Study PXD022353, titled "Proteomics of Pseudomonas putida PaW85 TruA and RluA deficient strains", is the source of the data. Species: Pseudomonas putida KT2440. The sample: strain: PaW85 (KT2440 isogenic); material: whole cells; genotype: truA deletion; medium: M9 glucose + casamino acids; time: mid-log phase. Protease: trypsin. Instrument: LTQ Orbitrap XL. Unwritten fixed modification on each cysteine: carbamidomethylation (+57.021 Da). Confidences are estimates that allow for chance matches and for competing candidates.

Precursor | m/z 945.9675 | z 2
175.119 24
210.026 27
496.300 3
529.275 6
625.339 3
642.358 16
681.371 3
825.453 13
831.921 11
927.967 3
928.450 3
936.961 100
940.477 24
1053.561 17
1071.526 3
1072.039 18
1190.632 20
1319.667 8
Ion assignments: 175.119 = y1 | 496.300 = y4 | 625.339 = y5 | 825.453 = y7 | 940.477 = y8 | 1053.561 = y9 | 1190.632 = y10 | 1319.667 = y11 | 831.921 = y15^2+ | 936.961 = parent-H2O^2+
Interpretation: EVGSAQEHLDSIEAHLR
Conf.: 0.99
Next best: none in contention
Modified residues: none
Error: -1.4 ppm
Explained intensity: 74%
Bond coverage: 9 of 16
Measured neutral mass: 1889.920 Da